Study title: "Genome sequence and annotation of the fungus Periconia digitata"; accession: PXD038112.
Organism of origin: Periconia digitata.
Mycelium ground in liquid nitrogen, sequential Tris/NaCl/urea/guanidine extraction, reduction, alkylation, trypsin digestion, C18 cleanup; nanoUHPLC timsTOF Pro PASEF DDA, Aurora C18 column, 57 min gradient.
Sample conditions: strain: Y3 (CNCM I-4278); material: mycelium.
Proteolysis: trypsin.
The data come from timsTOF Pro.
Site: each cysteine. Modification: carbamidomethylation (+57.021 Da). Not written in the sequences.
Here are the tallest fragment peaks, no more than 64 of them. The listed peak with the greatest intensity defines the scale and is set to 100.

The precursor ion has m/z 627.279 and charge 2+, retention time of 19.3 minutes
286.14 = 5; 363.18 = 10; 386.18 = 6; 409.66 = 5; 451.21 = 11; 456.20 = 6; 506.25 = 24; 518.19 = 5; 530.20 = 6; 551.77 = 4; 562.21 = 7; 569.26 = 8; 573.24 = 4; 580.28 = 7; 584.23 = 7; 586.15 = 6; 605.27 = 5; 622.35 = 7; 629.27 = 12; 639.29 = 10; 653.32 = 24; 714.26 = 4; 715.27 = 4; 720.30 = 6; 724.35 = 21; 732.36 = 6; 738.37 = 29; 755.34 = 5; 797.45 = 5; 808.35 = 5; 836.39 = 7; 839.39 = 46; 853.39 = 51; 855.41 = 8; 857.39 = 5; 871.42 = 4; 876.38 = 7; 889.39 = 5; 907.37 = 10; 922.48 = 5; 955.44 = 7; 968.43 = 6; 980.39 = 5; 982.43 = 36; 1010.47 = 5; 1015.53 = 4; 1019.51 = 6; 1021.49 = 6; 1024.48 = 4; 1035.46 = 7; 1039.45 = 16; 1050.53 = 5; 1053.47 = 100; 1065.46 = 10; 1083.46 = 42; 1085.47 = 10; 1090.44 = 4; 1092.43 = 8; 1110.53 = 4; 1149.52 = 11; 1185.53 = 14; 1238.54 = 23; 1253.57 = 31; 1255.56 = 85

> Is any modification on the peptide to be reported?
No modifications to list.

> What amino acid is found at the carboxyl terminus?
K (lysine).

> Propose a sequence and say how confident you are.
GLDEDAFGASSGK, probability 99%

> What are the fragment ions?
b3 = 286.14, y6 = 506.25, b5 = 530.20, y7 = 653.32, y8 = 724.35, y9 = 839.39, b9 = 876.38, y10 = 968.43, y11-H2O = 1065.46, y11 = 1083.46
Likely interfering peptide: AMAEDVEFSEK (2+), giving b5 = 518.19, y5 = 639.29, y6 = 738.37, y7 = 853.39, y8 = 982.43, y9 = 1053.47